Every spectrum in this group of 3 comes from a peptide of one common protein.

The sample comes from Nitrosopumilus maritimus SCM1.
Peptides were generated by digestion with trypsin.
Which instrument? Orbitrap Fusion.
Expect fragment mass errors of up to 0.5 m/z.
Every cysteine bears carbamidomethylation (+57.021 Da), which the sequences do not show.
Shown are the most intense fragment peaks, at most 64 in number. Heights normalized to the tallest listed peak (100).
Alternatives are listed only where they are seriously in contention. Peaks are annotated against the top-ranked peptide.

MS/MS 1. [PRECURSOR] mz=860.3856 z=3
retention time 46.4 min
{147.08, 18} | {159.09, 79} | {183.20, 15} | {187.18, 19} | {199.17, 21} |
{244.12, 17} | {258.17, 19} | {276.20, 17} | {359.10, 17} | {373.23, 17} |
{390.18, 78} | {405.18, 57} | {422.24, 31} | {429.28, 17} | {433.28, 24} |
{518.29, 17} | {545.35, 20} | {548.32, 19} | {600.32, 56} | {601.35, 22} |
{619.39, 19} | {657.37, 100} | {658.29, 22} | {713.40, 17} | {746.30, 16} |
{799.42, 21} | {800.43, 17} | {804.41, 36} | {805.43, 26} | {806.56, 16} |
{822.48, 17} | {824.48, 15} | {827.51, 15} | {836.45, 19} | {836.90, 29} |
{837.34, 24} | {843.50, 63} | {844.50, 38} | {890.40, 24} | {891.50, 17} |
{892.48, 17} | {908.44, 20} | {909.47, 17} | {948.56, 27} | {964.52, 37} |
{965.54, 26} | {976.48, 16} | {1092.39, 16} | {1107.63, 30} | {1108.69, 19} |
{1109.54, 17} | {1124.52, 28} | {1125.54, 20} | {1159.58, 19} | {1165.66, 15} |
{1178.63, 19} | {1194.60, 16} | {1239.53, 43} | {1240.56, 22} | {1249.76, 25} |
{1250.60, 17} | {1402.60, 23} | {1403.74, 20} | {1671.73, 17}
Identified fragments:
147.08 → y1 +K
276.20 → y2 +E
390.18 → y3 +N
600.32 → y5 +PI
657.37 → y6 +G
804.41 → y7 +F
964.52 → y8 +C
1124.52 → y9 +C
1239.53 → y10 +D
1402.60 → y11 +Y
1671.73 → y14 +PTA
836.45 → y14++
405.18 → b3 +FAW
518.29 → b4 +I
619.39 → b5 +T
908.44 → b8 +MGT
258.17 → y2-H2O
373.23 → y3-NH3
827.51 → y14-H2O++
890.40 → b8-H2O
1159.58 → b11-H2O
799.42 → b14-H2O++
159.09 → imm W
658.29 → y6 M+1
891.50 → b8-H2O M+1
965.54 → y8 M+1
1125.54 → y9 M+1
1240.56 → y10 M+1
1403.74 → y11 M+1
Possible identities:
1. FAWITMGTPTAYDCCFGPINEK - confident, 99%

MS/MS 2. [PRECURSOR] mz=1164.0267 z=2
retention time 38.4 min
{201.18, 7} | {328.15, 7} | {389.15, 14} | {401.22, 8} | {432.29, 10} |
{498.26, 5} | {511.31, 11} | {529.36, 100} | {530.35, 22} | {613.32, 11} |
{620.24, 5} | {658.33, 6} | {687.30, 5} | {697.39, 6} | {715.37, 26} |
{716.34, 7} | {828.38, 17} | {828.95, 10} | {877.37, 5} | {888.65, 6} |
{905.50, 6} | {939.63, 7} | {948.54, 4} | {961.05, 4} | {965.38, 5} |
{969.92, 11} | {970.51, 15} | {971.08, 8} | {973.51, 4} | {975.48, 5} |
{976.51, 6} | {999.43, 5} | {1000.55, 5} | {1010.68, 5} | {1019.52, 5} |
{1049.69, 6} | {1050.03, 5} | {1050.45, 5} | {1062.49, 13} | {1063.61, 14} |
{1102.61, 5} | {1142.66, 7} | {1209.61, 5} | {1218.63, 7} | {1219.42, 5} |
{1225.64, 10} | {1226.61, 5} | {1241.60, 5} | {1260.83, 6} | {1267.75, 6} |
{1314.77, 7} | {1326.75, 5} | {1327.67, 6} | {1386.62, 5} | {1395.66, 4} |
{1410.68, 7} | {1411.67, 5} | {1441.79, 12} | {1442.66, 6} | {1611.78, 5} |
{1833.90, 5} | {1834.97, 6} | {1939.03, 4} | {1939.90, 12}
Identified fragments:
432.29 → y4
529.36 → y5 +P
658.33 → y6 +E
715.37 → y7 +G
828.38 → y8 +I
975.48 → y9 +F
1062.49 → y10 +S
1225.64 → y11 +Y
613.32 → y11++
1326.75 → y12 +T
1441.79 → y13 +D
1611.78 → y15 +GL
1939.03 → y18 +PDD
969.92 → y18++
1050.03 → y19++ +C
389.15 → b3 +DLC
511.31 → y5-H2O
697.39 → y7-H2O
961.05 → y18-H2O++
201.18 → a2
973.51 → a9
530.35 → y5 M+1
1226.61 → y11 M+1
1442.66 → y13 M+1
Possible identities:
1. DLCPDDGLDTYSFIGEPPTSK - confident, 99%

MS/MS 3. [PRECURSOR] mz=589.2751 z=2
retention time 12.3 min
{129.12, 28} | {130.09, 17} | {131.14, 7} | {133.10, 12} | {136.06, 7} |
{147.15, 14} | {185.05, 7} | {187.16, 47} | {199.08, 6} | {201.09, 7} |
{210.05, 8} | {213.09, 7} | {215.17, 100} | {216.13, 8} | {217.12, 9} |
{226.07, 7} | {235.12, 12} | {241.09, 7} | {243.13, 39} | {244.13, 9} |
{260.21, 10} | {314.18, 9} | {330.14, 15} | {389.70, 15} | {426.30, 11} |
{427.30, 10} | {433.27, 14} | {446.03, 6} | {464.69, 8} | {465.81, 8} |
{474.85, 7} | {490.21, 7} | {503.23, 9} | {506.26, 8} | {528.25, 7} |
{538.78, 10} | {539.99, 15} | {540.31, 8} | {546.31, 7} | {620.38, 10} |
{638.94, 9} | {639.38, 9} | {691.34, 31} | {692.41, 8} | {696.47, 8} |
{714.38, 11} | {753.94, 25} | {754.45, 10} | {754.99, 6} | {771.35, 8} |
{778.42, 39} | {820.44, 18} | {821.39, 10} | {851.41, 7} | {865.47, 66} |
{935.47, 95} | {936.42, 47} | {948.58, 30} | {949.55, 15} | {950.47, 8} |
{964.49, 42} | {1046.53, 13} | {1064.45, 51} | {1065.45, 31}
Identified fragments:
147.15 → y1 +K
260.21 → y2 +I
506.26 → y4 +DM
620.38 → y5 +N
691.34 → y6 +A
820.44 → y7 +E
935.47 → y8 +D
1064.45 → y9 +E
243.13 → b2 +IE
129.12 → y1-H2O
1046.53 → y9-H2O
540.31 → b5-H2O
215.17 → a2
330.14 → a3
692.41 → y6 M+1
821.39 → y7 M+1
936.42 → y8 M+1
1065.45 → y9 M+1
Possible identities:
1. IEDEANDMIK - confident, 99%

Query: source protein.
Alanine--tRNA ligase (alaS, A9A565).

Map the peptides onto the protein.
DLCPDDGLDTYSFIGEPPTSK (48-68), FAWITMGTPTAYDCCFGPINEK (252-273), IEDEANDMIK (635-644).

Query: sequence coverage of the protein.
Out of 889 residues, 53; that is 6%.